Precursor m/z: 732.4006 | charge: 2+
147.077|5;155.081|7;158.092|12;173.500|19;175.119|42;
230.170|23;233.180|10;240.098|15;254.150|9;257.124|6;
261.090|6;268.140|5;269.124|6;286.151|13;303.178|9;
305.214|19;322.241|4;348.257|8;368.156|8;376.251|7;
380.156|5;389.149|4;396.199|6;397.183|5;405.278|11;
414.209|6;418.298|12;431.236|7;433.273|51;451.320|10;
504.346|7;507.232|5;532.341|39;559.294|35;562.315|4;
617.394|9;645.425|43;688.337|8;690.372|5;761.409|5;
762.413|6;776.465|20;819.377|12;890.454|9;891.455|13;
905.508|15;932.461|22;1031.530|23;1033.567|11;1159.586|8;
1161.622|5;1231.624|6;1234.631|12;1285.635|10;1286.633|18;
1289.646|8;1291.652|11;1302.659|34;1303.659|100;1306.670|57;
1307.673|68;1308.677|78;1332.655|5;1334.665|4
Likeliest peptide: (+304.21)-QVLMEQQQR
Est. probability: 0.99
Elemental formula: C55[13C]7H107N17[15N]2O19S | Theoretical neutral mass: 1462.7887 Da | Backbone bonds with an ion: 8 of 8 | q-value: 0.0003
Fragment assignments:
433.273,b(1)
645.425,b(3)
175.119,y(1)
532.341,b(2)
559.294,y(4)
1031.530,y(8)
932.461,y(7)
776.465,b(4)
305.214,cleaved tag
905.508,b(5)
286.151,y(2)-17
819.377,y(6)
158.092,y(1)-17
405.278,a(1)
1033.567,b(6)
303.178,y(2)
688.337,y(5)
504.346,a(2)
431.236,y(3)
414.209,y(3)-17
1161.622,b(7)
389.149,internal-MEQ

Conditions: Taxonomy: Rattus norvegicus. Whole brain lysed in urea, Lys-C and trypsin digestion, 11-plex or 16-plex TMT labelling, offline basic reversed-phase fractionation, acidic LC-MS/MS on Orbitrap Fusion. The digestion used trypsin. The fragmentation method was HCD, and the measurements were made on Orbitrap Fusion.